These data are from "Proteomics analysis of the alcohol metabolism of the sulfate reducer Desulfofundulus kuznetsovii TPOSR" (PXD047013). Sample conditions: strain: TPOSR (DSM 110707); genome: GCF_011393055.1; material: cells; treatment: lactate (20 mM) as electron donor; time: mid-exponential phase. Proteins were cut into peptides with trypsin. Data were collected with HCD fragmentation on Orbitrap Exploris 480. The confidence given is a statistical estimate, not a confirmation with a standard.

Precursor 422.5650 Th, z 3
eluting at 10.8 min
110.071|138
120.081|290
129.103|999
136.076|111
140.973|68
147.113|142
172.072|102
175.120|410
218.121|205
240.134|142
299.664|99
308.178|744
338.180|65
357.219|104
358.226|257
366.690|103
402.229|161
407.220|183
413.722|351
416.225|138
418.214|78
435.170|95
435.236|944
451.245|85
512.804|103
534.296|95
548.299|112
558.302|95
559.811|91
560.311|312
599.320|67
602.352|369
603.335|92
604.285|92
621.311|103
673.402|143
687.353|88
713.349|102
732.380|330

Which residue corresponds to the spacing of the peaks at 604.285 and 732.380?
The spacing comes out at 128.095. That corresponds to lysine (K), residue mass 128.095.

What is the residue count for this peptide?
It contains 10 residues.

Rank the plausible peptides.
#1 FNRGEKVPYR [high, 99%]

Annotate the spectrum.
175.120: y1, 338.180: y2, 435.236: y3, 218.121: y3++, 534.296: y4, 559.811: y9++, 418.214: b3, 604.285: b5, 732.380: b6, 366.690: b6++, 416.225: b7++, 407.220: b7-H2O++, 120.081: imm(F), 136.076: imm(Y)